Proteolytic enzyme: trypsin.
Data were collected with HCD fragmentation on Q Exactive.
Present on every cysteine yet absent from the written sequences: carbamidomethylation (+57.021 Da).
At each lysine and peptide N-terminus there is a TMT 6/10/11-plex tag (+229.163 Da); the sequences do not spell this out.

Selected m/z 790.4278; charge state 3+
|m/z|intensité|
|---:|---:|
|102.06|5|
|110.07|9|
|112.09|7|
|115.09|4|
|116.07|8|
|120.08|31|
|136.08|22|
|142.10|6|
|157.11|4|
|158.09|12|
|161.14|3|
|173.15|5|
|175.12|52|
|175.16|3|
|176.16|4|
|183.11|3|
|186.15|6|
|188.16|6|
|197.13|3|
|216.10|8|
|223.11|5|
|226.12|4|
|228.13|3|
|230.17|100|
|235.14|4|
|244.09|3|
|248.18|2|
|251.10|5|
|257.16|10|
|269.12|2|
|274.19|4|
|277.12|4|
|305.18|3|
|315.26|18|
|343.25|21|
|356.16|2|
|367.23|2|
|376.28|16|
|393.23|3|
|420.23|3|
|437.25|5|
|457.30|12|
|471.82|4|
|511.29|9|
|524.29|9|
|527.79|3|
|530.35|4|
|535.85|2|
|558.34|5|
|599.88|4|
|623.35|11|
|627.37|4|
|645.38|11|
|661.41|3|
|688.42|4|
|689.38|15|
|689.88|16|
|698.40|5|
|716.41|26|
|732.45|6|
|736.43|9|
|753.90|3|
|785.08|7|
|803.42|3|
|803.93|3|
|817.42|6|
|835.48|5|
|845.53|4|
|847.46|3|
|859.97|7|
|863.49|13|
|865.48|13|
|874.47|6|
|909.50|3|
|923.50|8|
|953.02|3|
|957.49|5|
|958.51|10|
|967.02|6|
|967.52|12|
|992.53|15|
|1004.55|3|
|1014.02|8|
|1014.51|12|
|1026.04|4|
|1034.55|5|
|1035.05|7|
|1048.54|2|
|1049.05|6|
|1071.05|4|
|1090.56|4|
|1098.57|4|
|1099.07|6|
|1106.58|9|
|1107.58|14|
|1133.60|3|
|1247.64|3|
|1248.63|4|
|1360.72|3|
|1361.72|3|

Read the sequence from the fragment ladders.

For the precursor at m/z 790.4278 in charge state 3+, the neutral mass is 2368.262 Da.

We read the y series from the C-terminus, starting from water plus a proton (19.018):
y1 175.12: +156.10 = R
y2 274.19: +99.07 = V
y3 437.25: +163.06 = Y
y4 524.29: +87.04 = S
y5 623.35: +99.06 = V
y6 736.43: +113.08 = L/I
y7 865.48: +129.05 = E
Difference between MH+ and the last y ion: 1503.79 = a stretch that the mass alone does not identify

b ladder from the N-terminus, baseline proton = 1.007:
b1 343.25: +342.24 = L/I with the terminal +229.16
b2 457.30: +114.05 = N
b3 558.34: +101.04 = T
b4 645.38: +87.04 = S
b5 716.41: +71.03 = A
b6 863.49: +147.08 = F
b7 992.53: +129.04 = E

Joining the ladders at b 992.53 and y 865.48: 512.27 = a stretch that the mass alone does not identify

These singly charged ions give only part of the sequence: LNTSAFE[512.27]ELVSYVR. L stands for leucine or isoleucine, which have the same mass.

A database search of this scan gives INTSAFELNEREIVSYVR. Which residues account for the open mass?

- LNER: calculated 512.271, observed 512.27
Total: 2368.259 Da calculated, 2368.262 Da from the precursor.

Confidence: secure
Fragment matches: 102.06 -> imm E, 112.09 -> imm R-NH3, 120.08 -> imm F, 136.08 -> imm Y, 157.11 -> y1-H2O, 158.09 -> y1-NH3, 175.12 -> y1, 216.10 -> int(NT), 223.11 -> int(SY-CO), 228.13 -> int(LN), 230.17 -> whole tag, 244.09 -> int(NE), 251.10 -> int(SY), 257.16 -> y2-NH3, 274.19 -> y2, 277.12 -> int(FE), 315.26 -> a1, 343.25 -> b1, 420.23 -> y3-NH3, 437.25 -> y3, 457.30 -> b2, 511.29 -> y8 2+, 524.29 -> y4, 530.35 -> a3, 558.34 -> b3, 623.35 -> y5, 627.37 -> b4-H2O, 645.38 -> b4, 688.42 -> a5, 689.38 -> y11 2+, 689.88 -> y11 2+ M+1, 698.40 -> b5-H2O, 716.41 -> b5, 736.43 -> y6, 753.90 -> y12 2+, 817.42 -> b12 2+, 835.48 -> a6, 847.46 -> y7-H2O, 863.49 -> b6, 865.48 -> y7, 923.50 -> b14 2+, 958.51 -> b15-NH3 2+, 967.02 -> b15 2+, 967.52 -> b15 2+ M+1, 992.53 -> b7, 1004.55 -> y8-NH3, 1014.02 -> y17 2+, 1014.51 -> y17 2+ M+1, 1048.54 -> b16 2+, 1133.60 -> y9-NH3, 1247.64 -> y10-NH3, 1360.72 -> y11-NH3, 1361.72 -> y11-NH3 M+1